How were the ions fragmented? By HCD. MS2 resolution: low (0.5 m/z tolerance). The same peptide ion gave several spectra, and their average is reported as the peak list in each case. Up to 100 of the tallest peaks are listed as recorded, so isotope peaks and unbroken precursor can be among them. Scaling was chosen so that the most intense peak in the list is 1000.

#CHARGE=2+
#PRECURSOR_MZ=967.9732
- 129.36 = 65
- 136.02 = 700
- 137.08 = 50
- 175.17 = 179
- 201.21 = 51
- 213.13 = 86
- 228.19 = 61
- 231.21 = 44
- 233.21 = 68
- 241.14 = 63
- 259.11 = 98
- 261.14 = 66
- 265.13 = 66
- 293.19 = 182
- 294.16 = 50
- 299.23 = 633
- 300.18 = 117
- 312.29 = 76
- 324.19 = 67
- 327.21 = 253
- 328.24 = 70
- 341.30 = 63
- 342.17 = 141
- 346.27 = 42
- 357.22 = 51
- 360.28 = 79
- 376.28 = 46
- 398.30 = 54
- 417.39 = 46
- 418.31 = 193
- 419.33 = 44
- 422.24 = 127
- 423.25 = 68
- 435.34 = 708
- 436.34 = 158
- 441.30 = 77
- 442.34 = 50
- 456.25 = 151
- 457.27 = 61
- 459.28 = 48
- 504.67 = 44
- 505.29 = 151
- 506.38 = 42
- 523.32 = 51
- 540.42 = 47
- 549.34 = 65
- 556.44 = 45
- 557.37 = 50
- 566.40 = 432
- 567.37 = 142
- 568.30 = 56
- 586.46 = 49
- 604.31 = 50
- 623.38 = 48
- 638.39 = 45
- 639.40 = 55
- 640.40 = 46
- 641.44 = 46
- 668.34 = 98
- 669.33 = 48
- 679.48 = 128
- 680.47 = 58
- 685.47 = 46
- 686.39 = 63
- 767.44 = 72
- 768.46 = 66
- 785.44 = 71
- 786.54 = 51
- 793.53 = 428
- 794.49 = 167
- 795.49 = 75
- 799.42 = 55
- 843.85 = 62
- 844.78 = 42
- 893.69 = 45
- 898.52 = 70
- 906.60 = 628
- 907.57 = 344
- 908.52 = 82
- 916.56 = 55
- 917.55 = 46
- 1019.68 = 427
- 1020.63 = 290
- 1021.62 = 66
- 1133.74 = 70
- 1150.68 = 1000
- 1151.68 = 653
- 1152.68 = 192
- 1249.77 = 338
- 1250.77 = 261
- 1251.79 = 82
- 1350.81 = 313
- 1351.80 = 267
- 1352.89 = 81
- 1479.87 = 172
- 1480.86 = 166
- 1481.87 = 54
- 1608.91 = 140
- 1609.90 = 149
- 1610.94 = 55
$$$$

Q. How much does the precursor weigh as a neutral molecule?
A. Mass (neutral) 1933.932 Da, computed as (m/z − 1.00728) × 2.

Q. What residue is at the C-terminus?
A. Arginine, symbol R.

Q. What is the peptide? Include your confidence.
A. YYEETVMILNLMPYR [0.99]

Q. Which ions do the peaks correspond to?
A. 1150.68 is y9, 435.34 is y3, 1151.68 is y9 isotope, 299.23 is a2, 906.60 is y7, 566.40 is y4, 793.53 is y6, 1019.68 is y8, 907.57 is y7 isotope, 1249.77 is y10, 1350.81 is y11, 1020.63 is y8 isotope, 1351.80 is y11 isotope, 1250.77 is y10 isotope, 327.21 is b2, 418.31 is y3-NH3, 175.17 is y1, 1479.87 is y12, 794.49 is y6 isotope, 1480.86 is y12 isotope, 436.34 is y3 isotope, 456.25 is b3, 1609.90 is y13 isotope, 1608.91 is y13, 679.48 is y5, 668.34 is b5-H2O, 767.44 is b6-H2O, 785.44 is b6, 898.52 is b7-H2O, 1133.74 is y9-NH3, 549.34 is y4-NH3, 686.39 is b5, 457.27 is b3 isotope, 680.47 is y5 isotope, 916.56 is b7, 557.37 is a4, 417.39 is y3-H2O, 419.33 is y3-NH3 isotope

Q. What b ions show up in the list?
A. b2, b3, b5, b6 and b7.

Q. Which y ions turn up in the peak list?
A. y1, y3, y4, y5, y6, y7, y8, y9, y10, y11, y12 and y13.

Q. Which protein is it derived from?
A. Large ribosomal subunit protein uL22c (rpl22, P06589), residues 62 to 76.